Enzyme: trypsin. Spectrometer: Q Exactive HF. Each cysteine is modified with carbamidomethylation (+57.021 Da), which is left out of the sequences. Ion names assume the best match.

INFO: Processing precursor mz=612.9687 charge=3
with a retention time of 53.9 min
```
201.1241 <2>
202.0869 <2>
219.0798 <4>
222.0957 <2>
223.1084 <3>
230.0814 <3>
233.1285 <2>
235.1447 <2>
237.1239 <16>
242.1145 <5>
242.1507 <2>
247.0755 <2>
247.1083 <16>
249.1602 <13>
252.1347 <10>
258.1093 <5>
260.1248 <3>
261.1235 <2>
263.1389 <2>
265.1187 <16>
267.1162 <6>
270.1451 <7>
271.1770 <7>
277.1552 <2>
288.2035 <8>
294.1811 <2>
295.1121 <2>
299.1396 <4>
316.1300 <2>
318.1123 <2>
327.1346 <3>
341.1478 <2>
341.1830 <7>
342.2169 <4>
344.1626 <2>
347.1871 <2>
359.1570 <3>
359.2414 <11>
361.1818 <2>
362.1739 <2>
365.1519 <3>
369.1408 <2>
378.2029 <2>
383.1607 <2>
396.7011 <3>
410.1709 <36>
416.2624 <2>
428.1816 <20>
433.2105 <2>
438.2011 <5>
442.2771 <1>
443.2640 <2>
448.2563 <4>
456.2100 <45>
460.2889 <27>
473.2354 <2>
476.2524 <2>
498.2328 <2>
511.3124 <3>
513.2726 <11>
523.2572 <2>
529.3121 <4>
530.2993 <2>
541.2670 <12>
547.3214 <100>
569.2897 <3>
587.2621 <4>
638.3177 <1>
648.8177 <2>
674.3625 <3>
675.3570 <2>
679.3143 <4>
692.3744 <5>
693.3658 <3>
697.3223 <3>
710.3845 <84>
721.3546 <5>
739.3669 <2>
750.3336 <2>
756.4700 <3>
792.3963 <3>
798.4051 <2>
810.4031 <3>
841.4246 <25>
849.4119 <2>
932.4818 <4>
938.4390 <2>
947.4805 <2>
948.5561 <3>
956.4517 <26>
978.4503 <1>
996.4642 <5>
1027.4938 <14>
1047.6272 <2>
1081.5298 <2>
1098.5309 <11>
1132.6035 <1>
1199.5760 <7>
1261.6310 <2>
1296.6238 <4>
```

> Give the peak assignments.
288.2035 (y2), 359.2414 (y3), 460.2889 (y4), 547.3214 (y5), 710.3845 (y6), 841.4246 (y7), 956.4517 (y8), 1027.4938 (y9), 1098.5309 (y10), 1199.5760 (y11), 1296.6238 (y12), 648.8177 (y12(2+)), 265.1187 (b2), 428.1816 (b3), 541.2670 (b4), 638.3177 (b5), 739.3669 (b6), 810.4031 (b7), 996.4642 (b9), 271.1770 (y2-NH3), 342.2169 (y3-NH3), 442.2771 (y4-H2O), 443.2640 (y4-NH3), 529.3121 (y5-H2O), 530.2993 (y5-NH3), 692.3744 (y6-H2O), 938.4390 (y8-H2O), 247.1083 (b2-H2O), 410.1709 (b3-H2O), 523.2572 (b4-H2O), 721.3546 (b6-H2O), 792.3963 (b7-H2O), 978.4503 (b9-H2O), 237.1239 (a2), 513.2726 (a4), 219.0798 (int DM-CO), 242.1145 (int STA-H2O), 247.0755 (int DM), 249.1602 (int YI-CO), 252.1347 (int PTA-H2O), 258.1093 (int AAD), 260.1248 (int STA), 267.1162 (int MY-CO), 270.1451 (int PTA), 277.1552 (int YI), 295.1121 (int MY), 318.1123 (int ADM), 341.1830 (int PTAA), 359.1570 (int TAAD), 378.2029 (int TYI), 456.2100 (int PTAAD)

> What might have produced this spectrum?
1) YTYIPTAADMYSTALR (prob. 99%)

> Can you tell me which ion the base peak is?
For m/z 547.3214, the assignment is y5: the last 5 residues (STALR), charge 1+.

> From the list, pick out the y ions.
y2, y3, y4, y5, y6, y7, y8, y9, y10, y11 and y12.

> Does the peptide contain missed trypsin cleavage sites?
Zero.